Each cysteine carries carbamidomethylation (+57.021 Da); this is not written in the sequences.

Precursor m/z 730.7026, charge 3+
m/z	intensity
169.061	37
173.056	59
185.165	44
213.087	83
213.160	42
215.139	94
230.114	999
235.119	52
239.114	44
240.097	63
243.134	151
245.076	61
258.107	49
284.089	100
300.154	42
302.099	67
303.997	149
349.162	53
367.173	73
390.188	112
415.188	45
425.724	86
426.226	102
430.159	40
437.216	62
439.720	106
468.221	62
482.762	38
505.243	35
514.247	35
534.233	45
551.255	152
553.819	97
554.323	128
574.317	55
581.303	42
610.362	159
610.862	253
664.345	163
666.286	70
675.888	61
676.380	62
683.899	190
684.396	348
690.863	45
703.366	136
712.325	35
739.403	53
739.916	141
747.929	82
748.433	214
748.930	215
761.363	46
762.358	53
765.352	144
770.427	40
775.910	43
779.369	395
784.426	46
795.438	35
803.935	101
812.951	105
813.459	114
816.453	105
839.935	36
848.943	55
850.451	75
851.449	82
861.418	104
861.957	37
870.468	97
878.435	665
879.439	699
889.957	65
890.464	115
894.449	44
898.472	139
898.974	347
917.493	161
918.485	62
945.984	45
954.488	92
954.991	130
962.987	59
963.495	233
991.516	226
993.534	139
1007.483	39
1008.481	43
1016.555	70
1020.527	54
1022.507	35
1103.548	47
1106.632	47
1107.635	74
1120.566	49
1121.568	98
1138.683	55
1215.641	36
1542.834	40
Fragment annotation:
- 574.32: y(5)
- 703.37: y(6)
- 816.45: y(7)
- 917.49: y(8)
- 1016.56: y(9)
- 1542.83: y(14)-NH3
Sequence: WNTDNVLTTEVTLEDQLAK, 90%
PTMs: none | Calculated mass: 2189.0852 Da | Precursor mass error: +0.4 ppm | Explained intensity: 5% | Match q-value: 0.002 | Taxon: Danio rerio | Precursor neutral mass: 2189.086 Da | Stretches of unproven order: W1-E10, D15-K19

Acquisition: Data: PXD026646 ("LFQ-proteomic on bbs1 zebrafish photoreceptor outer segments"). The sample under study is from Danio rerio. Sample details: material: photoreceptor outer segments (retina); genotype: wild type sibling; time: adult, 5 months; extract: sucrose gradient enriched outer segments. Cleaved with trypsin. The spectra come from Q Exactive HF, and fragmentation was by HCD.